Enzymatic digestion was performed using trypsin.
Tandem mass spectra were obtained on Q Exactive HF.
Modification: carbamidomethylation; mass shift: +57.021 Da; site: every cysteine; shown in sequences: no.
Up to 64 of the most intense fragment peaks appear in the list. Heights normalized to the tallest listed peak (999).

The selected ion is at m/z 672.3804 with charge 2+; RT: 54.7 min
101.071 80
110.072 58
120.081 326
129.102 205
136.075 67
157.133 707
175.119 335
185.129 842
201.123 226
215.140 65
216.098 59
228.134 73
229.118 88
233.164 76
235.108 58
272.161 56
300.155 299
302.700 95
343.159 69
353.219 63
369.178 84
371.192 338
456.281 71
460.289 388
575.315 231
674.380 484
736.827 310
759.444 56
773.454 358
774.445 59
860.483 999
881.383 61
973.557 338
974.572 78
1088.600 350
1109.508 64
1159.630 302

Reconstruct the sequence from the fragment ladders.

Since the precursor at m/z 672.3804 has charge 2+, its neutral mass is 1342.746 Da.

Reading from the C-terminal end, the y series starts at water plus a proton (19.018):
y1 175.119: +156.101 = R
y 460.289: +285.170 = residues left unassigned
y 575.315: +115.026 = D
y 674.380: +99.065 = V
y 773.454: +99.074 = V
y 860.483: +87.029 = S
y 973.557: +113.074 = L/I
y 1088.600: +115.043 = D
y 1159.630: +71.030 = A
Difference between MH+ and the last y ion: 184.12 = a gap that could be A + L/I

b series, read from the N-terminus, beginning at a proton (1.007):
b2 185.129: +184.122 = a gap that could be A + L/I
b 371.192: +186.063 = a gap that could be W, or A + D, or E + G

Reading, N- to C-terminus: [184.122]ADLSVVD[285.170]R (unresolved stretches are given as masses). I and L are not distinguished.

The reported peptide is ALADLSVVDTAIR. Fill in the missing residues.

AL accounts for the 184.122 gap (calc. 184.121).
TAI accounts for the 285.170 gap (calc. 285.169).
Calculated mass 1342.746 Da; observed 1342.746 Da.

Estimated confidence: high
Ions assigned:
mz,ion
157.133,a2
175.119,y1
185.129,b2
201.123,int. LS
229.118,int. DL
300.155,int. LAD
371.192,b4
460.289,y4
575.315,y5
674.380,y6
773.454,y7
860.483,y8
973.557,y9
1088.600,y10
1159.630,y11